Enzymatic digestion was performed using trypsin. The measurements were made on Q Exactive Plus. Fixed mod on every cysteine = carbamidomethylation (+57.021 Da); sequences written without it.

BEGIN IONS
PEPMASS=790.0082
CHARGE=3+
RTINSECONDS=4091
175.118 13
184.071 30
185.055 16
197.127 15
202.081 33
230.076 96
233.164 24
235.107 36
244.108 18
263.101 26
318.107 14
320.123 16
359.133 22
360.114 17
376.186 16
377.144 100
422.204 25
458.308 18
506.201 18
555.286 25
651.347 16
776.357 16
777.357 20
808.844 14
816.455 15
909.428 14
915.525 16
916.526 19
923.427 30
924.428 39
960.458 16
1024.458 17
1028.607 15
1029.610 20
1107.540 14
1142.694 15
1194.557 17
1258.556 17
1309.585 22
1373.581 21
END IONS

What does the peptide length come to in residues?
It contains 19 residues.

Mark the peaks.
  202.081 a2
  230.076 b2
  235.107 SF internal
  244.108 GW internal
  263.101 DF internal
  320.123 DFG internal
  359.133 b3-18
  360.114 b3-17
  376.186 DFI internal
  377.144 b3
  422.204 y3
  506.201 DFGW internal
  651.347 y5
  808.844 y13^2
  909.428 y7
  960.458 y8-64
  1024.458 y8
  1194.557 y10-64
  1258.556 y10
  1309.585 y11-64
  1373.581 y11

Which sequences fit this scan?
NDFIDFGWDSFDEETKM[Oxidation]QK (0.99)